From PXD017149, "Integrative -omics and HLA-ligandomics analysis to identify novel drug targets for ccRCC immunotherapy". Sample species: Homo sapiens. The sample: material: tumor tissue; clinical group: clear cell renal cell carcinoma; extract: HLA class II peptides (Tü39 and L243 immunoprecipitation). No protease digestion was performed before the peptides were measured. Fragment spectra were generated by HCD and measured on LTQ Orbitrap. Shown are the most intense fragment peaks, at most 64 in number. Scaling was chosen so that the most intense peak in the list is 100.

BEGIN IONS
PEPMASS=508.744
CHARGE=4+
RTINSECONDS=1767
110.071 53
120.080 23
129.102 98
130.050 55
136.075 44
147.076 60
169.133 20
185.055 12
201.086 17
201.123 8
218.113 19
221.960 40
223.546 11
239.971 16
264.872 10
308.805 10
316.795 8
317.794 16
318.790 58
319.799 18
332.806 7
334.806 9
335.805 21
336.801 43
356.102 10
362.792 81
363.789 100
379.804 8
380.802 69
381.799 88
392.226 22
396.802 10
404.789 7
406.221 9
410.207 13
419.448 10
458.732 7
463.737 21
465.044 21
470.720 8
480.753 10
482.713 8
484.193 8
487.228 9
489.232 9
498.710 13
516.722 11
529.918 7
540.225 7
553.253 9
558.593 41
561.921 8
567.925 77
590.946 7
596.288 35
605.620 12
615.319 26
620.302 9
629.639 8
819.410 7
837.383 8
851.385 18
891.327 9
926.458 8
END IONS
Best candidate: DNTRKPVDEYKDCHLAQ
ID confidence: 99%
Alternative assignments: none close
Chemical formula: C85H134N26O30S
Calculated mass: 2030.9480 Da
Share of listed intensity explained: 30%
Bonds covered: 8 of 16
Protein: Serotransferrin (TF, P02787)
Residues: 248-264
Order not shown by the fragments: D1-R4, P6-V7, Y10-H14
Peak identities: 147.076 [y1] | 218.113 [y2] | 489.232 [y8++] | 487.228 [b4] | 615.319 [b5] | 406.221 [b7++] | 926.458 [b8] | 463.737 [b8++] | 851.385 [b14++] | 567.925 [b14+++] | 605.620 [b15+++] | 130.050 [y1-NH3] | 201.086 [y2-NH3] | 356.102 [int DCH] | 484.193 [int KDCH] | 110.071 [immonium H] | 136.075 [immonium Y]